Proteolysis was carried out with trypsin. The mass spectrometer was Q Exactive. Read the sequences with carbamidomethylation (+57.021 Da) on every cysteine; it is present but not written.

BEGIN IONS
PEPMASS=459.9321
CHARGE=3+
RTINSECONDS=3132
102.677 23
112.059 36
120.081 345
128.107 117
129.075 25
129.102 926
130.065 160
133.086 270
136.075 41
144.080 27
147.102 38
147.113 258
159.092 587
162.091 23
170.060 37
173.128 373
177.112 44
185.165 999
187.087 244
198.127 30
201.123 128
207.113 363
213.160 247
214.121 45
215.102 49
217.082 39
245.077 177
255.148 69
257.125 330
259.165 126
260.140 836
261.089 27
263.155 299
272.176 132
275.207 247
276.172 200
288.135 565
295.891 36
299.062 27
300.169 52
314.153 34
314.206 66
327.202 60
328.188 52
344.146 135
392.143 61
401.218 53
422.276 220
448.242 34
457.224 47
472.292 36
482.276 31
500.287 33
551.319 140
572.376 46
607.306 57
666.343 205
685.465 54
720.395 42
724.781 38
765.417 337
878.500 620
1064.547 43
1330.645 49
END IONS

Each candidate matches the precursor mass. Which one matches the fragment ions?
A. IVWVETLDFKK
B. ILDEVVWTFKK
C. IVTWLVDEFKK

Option C, IVTWLVDEFKK.

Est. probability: 99%
Fragment assignments: imm F (120.081) | y1-H2O (129.102) | y1 (147.113) | imm W (159.092) | a2 (185.165) | b2 (213.160) | y2 (275.207) | b3 (314.206) | internal-LVD (328.188) | internal-VDE (344.146) | internal-DEF (392.143) | internal-TWL (401.218) | y3 (422.276) | a4 (472.292) | b4-H2O (482.276) | b4 (500.287) | y4 (551.319) | y5 (666.343) | y6 (765.417) | y7 (878.500)